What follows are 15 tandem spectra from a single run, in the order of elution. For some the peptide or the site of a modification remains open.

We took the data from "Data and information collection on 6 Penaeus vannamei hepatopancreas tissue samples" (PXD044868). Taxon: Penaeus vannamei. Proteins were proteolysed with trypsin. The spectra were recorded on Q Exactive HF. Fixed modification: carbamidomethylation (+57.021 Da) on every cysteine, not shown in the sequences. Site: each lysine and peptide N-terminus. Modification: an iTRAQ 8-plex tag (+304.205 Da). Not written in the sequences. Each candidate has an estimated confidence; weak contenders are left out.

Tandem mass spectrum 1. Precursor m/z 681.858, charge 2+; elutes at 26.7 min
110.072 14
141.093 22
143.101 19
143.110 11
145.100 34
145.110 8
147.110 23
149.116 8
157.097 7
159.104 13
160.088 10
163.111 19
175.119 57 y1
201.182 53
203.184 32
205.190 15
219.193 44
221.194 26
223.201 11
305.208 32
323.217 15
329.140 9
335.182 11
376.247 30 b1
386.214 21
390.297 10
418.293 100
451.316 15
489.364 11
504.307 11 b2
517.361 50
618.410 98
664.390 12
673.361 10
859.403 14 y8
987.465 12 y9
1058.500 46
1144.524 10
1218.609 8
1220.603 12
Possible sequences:
1) AQGGPTAWDR - 90%
Chemical formula: C52[13C]7H91N18[15N]O18 | Calculated mass: 1361.6995 Da | Bonds covered: 3 of 9 | From protein: Transmembrane protein 222 (C7M84_012994, A0A3R7Q549) | Taxon: Penaeus vannamei | Residues the ladder does not order: G3-D9

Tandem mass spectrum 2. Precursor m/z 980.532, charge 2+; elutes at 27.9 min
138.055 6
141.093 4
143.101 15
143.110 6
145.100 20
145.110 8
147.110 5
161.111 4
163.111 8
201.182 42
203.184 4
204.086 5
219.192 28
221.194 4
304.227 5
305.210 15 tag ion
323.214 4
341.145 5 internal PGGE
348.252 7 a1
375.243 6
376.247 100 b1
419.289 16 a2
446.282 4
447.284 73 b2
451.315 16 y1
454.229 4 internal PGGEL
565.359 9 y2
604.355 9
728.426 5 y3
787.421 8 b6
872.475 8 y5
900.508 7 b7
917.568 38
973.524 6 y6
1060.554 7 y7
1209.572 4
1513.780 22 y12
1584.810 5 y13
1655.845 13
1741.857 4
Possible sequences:
1) AAPGGELSTGSYNK - 99%
Chemical formula: C71[13C]14H138N22[15N]2O28 | Calculated mass: 1959.0523 Da | Bonds covered: 9 of 13 | From protein: Laminin subunit alpha (C7M84_002668, A0A423TQC0) | Taxon: Penaeus vannamei | Residues the ladder does not order: P3-E6, G10-S11

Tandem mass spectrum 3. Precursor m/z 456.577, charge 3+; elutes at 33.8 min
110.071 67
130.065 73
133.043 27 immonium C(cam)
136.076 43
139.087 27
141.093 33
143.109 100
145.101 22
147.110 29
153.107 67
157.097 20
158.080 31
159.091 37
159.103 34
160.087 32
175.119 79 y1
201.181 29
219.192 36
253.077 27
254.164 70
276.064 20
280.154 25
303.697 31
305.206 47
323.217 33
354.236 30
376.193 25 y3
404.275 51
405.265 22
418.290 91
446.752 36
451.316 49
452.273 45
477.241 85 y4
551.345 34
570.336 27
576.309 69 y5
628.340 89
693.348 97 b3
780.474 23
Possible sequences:
1) LCDVVTSNR - 99%
Chemical formula: C49[13C]7H98N17[15N]O19S | Calculated mass: 1366.7182 Da | Bonds covered: 5 of 8 | From protein: Sphingomyelin phosphodiesterase (C7M84_010763, A0A423T323) | Taxon: Penaeus vannamei | Residues the ladder does not order: L1-D3, S7-N8

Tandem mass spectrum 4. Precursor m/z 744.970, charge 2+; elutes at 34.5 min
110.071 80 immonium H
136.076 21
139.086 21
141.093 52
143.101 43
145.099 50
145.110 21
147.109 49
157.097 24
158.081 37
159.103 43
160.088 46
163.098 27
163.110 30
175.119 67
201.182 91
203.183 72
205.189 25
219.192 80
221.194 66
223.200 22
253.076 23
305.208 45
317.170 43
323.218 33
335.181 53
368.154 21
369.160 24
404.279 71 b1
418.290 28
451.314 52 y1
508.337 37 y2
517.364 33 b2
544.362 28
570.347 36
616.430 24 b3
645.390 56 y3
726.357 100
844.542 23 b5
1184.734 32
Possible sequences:
1) VLVLDHGK - 99%
Chemical formula: C54[13C]14H117N17[15N]2O17 | Calculated mass: 1487.9285 Da | Bonds covered: 6 of 7 | From protein: ABC-type glutathione-S-conjugate transporter (C7M84_004431, A0A423TKH7) | Taxon: Penaeus vannamei | Residues the ladder does not order: L4-D5

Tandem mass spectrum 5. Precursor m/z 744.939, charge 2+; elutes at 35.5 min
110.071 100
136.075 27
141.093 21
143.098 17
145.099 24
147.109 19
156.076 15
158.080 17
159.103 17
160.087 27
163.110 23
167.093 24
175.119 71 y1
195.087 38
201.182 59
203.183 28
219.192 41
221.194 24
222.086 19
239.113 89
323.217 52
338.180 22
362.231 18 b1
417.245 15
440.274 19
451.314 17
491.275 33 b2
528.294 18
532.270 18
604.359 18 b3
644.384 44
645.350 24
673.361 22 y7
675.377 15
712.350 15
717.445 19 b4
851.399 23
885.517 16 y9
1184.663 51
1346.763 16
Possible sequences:
1) GEILVGGPTVSR - 99%
Chemical formula: C58[13C]7H113N18[15N]O20 | Calculated mass: 1487.8614 Da | Bonds covered: 6 of 11 | From protein: long-chain-fatty-acid--CoA ligase (C7M84_008996, A0A3R7PP12) | Taxon: Penaeus vannamei | Residues the ladder does not order: G6-S11

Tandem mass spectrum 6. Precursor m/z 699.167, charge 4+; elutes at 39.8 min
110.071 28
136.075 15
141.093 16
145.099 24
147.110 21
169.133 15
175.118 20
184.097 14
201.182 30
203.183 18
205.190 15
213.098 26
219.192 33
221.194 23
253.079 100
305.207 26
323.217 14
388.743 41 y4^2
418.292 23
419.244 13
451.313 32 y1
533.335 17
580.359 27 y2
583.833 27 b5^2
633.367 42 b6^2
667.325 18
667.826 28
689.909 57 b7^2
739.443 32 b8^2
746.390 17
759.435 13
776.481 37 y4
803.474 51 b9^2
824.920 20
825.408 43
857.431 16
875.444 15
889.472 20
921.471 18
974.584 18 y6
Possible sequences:
1) QEGKDVIVQLTPTPVEK - 99%
Chemical formula: C104[13C]21H213N30[15N]3O37 | Calculated mass: 2792.6416 Da | Bonds covered: 9 of 16 | From protein: MICOS complex subunit (C7M84_012785, A0A3R7NWY8) | Taxon: Penaeus vannamei | Residues the ladder does not order: Q1-D5, L10-T11, P12-T13, P14-V15

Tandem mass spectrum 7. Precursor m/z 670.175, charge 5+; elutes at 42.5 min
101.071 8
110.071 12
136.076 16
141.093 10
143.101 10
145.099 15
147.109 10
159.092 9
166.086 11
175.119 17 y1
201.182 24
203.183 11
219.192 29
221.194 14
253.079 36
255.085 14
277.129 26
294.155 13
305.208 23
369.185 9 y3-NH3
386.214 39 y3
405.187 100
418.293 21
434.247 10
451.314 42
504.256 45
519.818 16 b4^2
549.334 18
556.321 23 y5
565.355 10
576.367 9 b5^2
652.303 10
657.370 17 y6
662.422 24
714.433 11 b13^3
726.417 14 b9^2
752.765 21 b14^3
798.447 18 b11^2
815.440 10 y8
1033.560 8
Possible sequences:
1) TKEALGGADSGLKDFESATGIPNR - 90%
Chemical formula: C124[13C]21H240N39[15N]3O47 | Calculated mass: 3345.8297 Da | Bonds covered: 11 of 23 | Residues the ladder does not order: T1-A4, G6-D9, S10-G11, L12-K13, F15-E16, S17-A18, G20-I21, P22-N23

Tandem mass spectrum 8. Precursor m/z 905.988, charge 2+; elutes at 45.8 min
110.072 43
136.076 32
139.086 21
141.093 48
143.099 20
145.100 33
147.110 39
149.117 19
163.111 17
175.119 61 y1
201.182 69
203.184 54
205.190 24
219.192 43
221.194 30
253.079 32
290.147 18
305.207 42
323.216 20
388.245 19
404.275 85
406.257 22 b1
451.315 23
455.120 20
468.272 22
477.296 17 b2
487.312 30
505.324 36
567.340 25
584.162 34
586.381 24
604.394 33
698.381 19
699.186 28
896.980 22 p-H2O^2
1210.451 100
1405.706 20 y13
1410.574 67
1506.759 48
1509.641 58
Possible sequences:
1) TAANVEEAFINTAR - 60%

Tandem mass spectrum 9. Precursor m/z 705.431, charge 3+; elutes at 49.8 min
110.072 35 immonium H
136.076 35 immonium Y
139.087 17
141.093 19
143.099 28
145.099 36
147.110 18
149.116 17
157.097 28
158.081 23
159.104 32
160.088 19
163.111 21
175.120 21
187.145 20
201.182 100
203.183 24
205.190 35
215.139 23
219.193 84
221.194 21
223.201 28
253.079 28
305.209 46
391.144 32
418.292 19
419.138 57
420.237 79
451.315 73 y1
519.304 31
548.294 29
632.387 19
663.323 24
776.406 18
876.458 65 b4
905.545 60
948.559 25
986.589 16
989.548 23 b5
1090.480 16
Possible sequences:
1) HRYDLLEKK - 70%

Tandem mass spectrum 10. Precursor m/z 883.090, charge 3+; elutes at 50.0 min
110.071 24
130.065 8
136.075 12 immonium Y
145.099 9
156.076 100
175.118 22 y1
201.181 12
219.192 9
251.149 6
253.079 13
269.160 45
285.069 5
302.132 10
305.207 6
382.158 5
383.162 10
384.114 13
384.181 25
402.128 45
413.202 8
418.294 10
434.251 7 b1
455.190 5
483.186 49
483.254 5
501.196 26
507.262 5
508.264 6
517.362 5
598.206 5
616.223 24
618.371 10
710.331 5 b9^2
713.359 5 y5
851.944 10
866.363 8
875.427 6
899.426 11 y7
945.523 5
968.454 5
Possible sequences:
1) EEVDRNWGEITDGEYLFDR - 90%
Chemical formula: C109[13C]7H171N30[15N]O40 | Calculated mass: 2646.2505 Da | Bonds covered: 5 of 18 | Residues the ladder does not order: E2-E9, I10-D12, G13-E14, Y15-D18

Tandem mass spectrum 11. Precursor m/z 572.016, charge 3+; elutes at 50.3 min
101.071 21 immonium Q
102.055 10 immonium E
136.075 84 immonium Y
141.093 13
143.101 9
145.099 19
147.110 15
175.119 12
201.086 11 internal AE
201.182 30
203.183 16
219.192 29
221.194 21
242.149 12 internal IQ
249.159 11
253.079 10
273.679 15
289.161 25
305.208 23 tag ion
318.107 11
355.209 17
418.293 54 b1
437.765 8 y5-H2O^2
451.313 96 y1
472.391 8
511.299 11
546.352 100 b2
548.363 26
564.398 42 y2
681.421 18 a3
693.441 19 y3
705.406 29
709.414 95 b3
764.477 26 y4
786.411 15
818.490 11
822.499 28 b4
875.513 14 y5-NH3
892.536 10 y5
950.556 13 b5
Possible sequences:
1) LQYIQAELK - 99%
Chemical formula: C65[13C]14H132N18[15N]2O21 | Calculated mass: 1713.0286 Da | Bonds covered: 8 of 8 | From protein: Coiled-coil domain-containing protein 81 (C7M84_011338, A0A423T1F0) | Taxon: Penaeus vannamei | Residues the ladder does not order: none

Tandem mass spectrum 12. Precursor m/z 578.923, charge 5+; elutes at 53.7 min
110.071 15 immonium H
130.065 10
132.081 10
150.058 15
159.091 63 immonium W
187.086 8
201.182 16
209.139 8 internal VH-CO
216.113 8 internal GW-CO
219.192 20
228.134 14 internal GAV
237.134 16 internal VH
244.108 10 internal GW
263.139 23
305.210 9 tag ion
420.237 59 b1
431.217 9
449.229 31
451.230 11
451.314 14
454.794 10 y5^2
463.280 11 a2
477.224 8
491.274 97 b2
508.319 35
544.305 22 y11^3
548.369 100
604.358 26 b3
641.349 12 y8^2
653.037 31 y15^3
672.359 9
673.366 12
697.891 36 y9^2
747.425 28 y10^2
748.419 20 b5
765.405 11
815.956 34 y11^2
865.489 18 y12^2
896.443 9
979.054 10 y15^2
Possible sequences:
1) DALSGWGAVVHVIEEDKVTTR - 99%
Chemical formula: C114[13C]14H208N34[15N]2O39 | Calculated mass: 2889.5810 Da | Bonds covered: 11 of 20 | From protein: Proteasome subunit beta (C7M84_010250, A0A3R7NZW3) | Taxon: Penaeus vannamei | Residues the ladder does not order: S4-G5, G7-V9, E14-D16, K17-R21

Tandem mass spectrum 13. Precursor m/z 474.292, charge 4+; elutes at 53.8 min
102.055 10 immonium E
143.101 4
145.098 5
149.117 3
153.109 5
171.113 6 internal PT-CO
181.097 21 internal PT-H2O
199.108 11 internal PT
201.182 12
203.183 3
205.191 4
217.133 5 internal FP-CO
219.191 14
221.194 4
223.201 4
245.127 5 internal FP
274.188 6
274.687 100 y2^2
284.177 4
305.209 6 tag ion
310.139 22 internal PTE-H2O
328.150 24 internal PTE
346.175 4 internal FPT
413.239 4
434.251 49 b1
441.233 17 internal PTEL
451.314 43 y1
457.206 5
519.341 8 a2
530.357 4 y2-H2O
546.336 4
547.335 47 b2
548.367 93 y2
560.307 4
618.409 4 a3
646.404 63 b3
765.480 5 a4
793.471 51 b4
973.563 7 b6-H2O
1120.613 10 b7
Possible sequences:
1) EIVFPTELIPK - 99%
Chemical formula: C76[13C]14H148N18[15N]2O23 | Calculated mass: 1893.1437 Da | Bonds covered: 7 of 10 | From protein: Uncharacterized protein (C7M84_009146, A0A3R7M492) | Taxon: Penaeus vannamei | Residues the ladder does not order: P5-E7

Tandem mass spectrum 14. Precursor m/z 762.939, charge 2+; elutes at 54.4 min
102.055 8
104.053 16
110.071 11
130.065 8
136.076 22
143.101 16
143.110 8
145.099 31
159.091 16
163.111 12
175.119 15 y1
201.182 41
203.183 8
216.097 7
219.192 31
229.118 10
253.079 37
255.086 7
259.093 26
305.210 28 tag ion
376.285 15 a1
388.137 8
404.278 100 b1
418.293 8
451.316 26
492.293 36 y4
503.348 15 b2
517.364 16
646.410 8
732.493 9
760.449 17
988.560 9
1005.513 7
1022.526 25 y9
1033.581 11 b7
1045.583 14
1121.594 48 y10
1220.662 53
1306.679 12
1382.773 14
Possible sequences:
1) VVSTVQDIFGR - 90%
Chemical formula: C61[13C]7H113N18[15N]O20 | Calculated mass: 1523.8614 Da | Bonds covered: 4 of 10 | Residues the ladder does not order: S3-D7, I8-G10

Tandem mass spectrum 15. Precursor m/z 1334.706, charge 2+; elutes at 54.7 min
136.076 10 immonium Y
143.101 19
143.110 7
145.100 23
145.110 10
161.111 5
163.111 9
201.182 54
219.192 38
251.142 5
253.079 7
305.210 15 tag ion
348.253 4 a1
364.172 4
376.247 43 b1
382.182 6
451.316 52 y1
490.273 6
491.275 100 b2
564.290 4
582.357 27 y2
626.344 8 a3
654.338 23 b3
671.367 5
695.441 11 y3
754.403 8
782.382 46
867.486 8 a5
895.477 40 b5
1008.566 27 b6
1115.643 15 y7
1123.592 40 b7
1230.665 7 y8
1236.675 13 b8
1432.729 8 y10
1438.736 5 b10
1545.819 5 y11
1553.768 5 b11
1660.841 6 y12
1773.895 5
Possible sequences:
1) ADYQLIDISDDGYLSLMK - 99%
Chemical formula: C105[13C]14H190N26[15N]2O38S | Calculated mass: 2667.3927 Da | Bonds covered: 12 of 17 | From protein: Eukaryotic translation initiation factor 5A (C7M84_016357, M9WSX9) | Taxon: Penaeus vannamei | Residues the ladder does not order: Q4-L5, S9-D10, G12-S15